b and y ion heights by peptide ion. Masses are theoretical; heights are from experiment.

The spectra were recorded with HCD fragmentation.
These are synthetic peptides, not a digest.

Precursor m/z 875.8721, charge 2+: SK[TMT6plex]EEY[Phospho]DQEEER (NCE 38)
175.119	83	y_1
304.162	67	y_2
433.204	29	y_3
445.297	45	b_2
562.247	11	y_4
574.340	22	b_3
659.774	9	b_8 2+
690.305	100	y_5
703.382	34	b_4
805.332	7	y_6
832.356	10	y_10 2+
946.412	10	b_5
1048.362	7	y_7
1061.439	55	b_6
1177.405	12	y_8
1189.498	10	b_7
1318.540	11	b_8
1447.583	9	b_9
1576.625	18	b_10

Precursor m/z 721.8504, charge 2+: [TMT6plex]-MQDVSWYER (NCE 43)
175.119	100	y_1
304.162	11	y_2
361.211	25	b_1
467.225	10	y_3
604.296	47	b_3
653.304	11	y_4
703.365	27	b_4
740.336	12	y_5
790.397	38	b_5
839.405	28	y_6
954.432	5	y_7
976.476	4	b_6
1082.490	4	y_8

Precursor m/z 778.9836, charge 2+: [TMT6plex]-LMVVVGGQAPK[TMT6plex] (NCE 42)
343.254	69	b_1
376.276	24	y_1
473.328	100	y_2
474.295	87	b_2
544.366	17	y_3
573.363	67	b_3
672.432	43	b_4
729.446	5	y_5
771.500	12	b_5
786.467	13	y_6
828.521	5	b_6
885.543	12	b_7
984.604	4	y_8
1013.602	6	b_8
1083.672	2	y_9
1084.639	3	b_9

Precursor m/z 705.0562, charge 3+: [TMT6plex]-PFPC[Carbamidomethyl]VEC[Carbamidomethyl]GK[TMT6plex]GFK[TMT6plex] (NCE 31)
376.276	19	y_1
469.315	4	y_4 2+
474.291	41	b_2
497.826	9	y_5 2+
523.344	3	y_2
577.841	23	y_6 2+
580.366	13	y_3
642.363	9	y_7 2+
691.897	4	y_8 2+
731.375	4	b_4
767.402	12	b_9 2+
771.912	4	y_9 2+
795.912	3	b_10 2+
820.439	100	y_10 2+
830.443	5	b_5
869.446	5	b_11 2+
893.973	13	y_11 2+
959.486	11	b_6
994.645	3	y_5
1119.516	2	b_7
1154.676	4	y_6
1283.718	4	y_7
1639.870	2	y_10

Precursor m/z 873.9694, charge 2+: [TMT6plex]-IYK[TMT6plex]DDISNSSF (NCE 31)
166.086	2	y_1
253.118	3	y_2
343.254	11	b_1
506.318	4	b_2
547.318	100	b_5 2+
603.860	16	b_6 2+
647.376	15	b_7 2+
704.398	41	b_8 2+
747.914	37	b_9 2+
791.430	25	b_10 2+
863.576	2	b_3
978.602	4	b_4
1093.629	11	b_5
1206.714	4	b_6
1241.621	4	y_9
1293.745	3	b_7
1404.684	10	y_10
1407.788	2	b_8

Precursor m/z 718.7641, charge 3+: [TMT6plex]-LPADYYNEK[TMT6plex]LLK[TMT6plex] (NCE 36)
343.254	67	b_1
376.276	22	y_1
440.307	1	b_2
480.355	12	y_4 2+
489.360	12	y_2
511.344	2	b_3
544.876	4	y_5 2+
601.897	7	y_6 2+
602.444	10	y_3
626.371	25	b_4
683.429	7	y_7 2+
764.961	32	y_8 2+
776.924	7	b_9 2+
789.434	6	b_5
822.474	8	y_9 2+
833.466	6	b_10 2+
857.993	6	y_10 2+
890.008	5	b_11 2+
906.519	100	y_11 2+
952.498	2	b_6
959.702	4	y_4
1066.541	3	b_7
1088.744	2	y_5
1195.583	4	b_8
1202.787	5	y_6
1365.851	3	y_7

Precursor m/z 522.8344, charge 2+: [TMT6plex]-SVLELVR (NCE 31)
175.119	91	y_1
274.187	2	y_2
317.202	10	b_1
387.271	46	y_3
416.271	13	b_2
516.314	7	y_4
529.355	19	b_3
629.398	9	y_5
658.397	100	b_4
728.466	12	y_6
771.481	93	b_5
870.550	47	b_6

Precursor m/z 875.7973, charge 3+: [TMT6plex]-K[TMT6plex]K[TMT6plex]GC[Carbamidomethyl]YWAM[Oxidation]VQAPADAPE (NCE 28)
148.060	1	y_1
245.113	100	y_2
316.150	8	y_3
587.428	1	b_1
599.267	11	y_6
662.904	1	b_5 2+
670.304	2	y_7
755.944	4	b_6 2+
791.463	7	b_7 2+
864.980	10	b_8 2+
914.514	10	b_9 2+
978.544	20	b_10 2+
1014.062	30	b_11 2+
1098.107	2	b_13 2+
1155.621	11	b_14 2+
1191.139	12	b_15 2+

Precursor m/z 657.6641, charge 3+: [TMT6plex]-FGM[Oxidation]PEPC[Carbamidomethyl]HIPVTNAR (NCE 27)
175.119	1	y_1
329.188	1	y_6 2+
454.259	3	y_8 2+
461.247	1	y_4
581.295	11	b_3
582.801	18	y_10 2+
601.270	45	b_8 2+
657.368	100	y_6
657.812	30	b_9 2+
770.452	7	y_7
807.391	11	b_5
907.511	3	y_8
1064.474	3	b_7
1164.594	4	y_10

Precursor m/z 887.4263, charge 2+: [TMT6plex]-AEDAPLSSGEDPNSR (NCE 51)
175.119	36	y_1
262.151	13	y_2
301.207	29	b_1
376.194	4	y_3
430.250	27	b_2
473.247	86	y_4
545.277	100	b_3
616.314	25	b_4
713.367	5	b_5
826.451	2	b_6